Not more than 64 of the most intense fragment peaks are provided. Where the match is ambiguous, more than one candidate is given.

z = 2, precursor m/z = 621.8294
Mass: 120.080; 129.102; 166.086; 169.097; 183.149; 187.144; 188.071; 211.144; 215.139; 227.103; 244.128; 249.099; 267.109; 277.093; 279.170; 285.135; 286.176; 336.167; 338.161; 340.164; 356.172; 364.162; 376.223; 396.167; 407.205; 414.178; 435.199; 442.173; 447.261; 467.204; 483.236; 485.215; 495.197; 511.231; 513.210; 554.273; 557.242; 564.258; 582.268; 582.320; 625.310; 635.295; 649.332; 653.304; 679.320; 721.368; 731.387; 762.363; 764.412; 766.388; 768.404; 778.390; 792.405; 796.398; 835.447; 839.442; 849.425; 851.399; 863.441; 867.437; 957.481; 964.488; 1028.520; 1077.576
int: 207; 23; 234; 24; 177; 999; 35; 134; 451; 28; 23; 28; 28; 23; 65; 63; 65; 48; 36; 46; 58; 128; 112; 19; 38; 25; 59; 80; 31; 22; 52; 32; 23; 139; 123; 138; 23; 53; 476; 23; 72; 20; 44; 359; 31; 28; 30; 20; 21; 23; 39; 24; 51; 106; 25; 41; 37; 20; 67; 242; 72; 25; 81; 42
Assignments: 166.09 [y1+ +F]; 279.17 [y2+ +L]; 376.22 [y3+ +P]; 447.26 [y4+ +A]; 731.39 [y6+ +HF]; 957.48 [y8+ +PE]; 1028.52 [y9+ +A]; 215.14 [b2+ +TL]; 286.18 [b3+ +A]; 649.33 [b6+ +PEH]; 796.40 [b7+ +F]; 867.44 [b8+ +A]; 964.49 [b9+ +P]; 1077.58 [b10+ +L]; 778.39 [b7-H2O+]; 849.43 [b8-H2O+]; 187.14 [a2+]; 768.40 [a7+]; 839.44 [a8+]; 169.10 [int(AP)]; 183.15 [int(PL-CO)]; 211.14 [int(PL)]; 227.10 [int(PE)]; 249.10 [int(EH-H2O)]; 267.11 [int(EH)]; 285.14 [int(HF)]; 356.17 [int(HFA)]; 364.16 [int(PEH)]; 396.17 [int(EHF-H2O)]; 414.18 [int(EHF)]; 435.20 [int(APEH)]; 485.22 [int(EHFA)]; 511.23 [int(PEHF)]; 582.27 [int(PEHFA)]; 679.32 [int(PEHFAP)]; 120.08 [imm(F)]
Candidates:
1. TLAPEHFAPLF - 99%
Modifications: none
Error: -0.2 ppm
Bond coverage: 8 of 10
From protein: Hydroxysteroid dehydrogenase-like protein 2 (dhs-6, Q09979)
Location: 369-379
Species: Caenorhabditis elegans
Residues the ladder does not order: T1-L2, P4-E5

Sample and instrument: Source organism: Caenorhabditis elegans. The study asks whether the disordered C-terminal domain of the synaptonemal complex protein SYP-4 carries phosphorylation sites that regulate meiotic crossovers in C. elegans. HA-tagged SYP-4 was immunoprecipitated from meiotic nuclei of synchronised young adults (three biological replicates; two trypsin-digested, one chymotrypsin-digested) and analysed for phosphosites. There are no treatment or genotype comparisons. Sample details: strain: syp-4::ha(ie29); gfp::cosa-1(meIs8); genotype: HA-tagged SYP-4, GFP-tagged COSA-1; material: meiotic nuclei from germline; time: young adult (48 hours after L1); medium: peptone-enriched nematode growth medium with E. coli OP50; treatment: bait: anti-HA antibody (SYP-4::HA); extract: anti-HA immunoprecipitation, in-gel digestion. Digestion: chymotrypsin.